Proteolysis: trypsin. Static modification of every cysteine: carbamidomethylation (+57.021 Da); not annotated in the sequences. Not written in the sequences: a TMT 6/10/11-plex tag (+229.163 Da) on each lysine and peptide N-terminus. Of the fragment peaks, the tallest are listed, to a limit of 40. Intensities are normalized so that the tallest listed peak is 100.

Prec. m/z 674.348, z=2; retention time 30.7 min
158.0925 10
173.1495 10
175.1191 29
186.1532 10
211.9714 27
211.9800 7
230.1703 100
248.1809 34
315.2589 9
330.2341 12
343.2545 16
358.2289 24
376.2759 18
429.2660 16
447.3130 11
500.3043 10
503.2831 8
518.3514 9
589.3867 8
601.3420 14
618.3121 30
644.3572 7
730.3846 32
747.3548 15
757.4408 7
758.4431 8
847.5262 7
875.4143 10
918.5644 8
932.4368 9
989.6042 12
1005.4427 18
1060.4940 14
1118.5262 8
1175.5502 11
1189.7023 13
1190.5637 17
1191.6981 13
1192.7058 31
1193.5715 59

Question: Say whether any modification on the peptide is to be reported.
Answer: No, none.

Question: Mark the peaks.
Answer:
mz,ion
230.1703,intact tag
730.3846,y6
618.3121,b3
175.1191,y1
1005.4427,y8
343.2545,b1
747.3548,b4
1060.4940,b7
601.3420,y5
875.4143,b5
158.0925,y1-NH3
932.4368,b6
315.2589,a1
503.2831,b2

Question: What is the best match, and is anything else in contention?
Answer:
#1 LCDEQGQLR, confident, 99%
Another precursor seems to contribute: QAASGLAAAK, charge 2, m/z 673.41; its peaks: y1 376.2759, b2 429.2660, y2 447.3130, b3 500.3043, y3 518.3514, y4 589.3867, b5 644.3572, b6 757.4408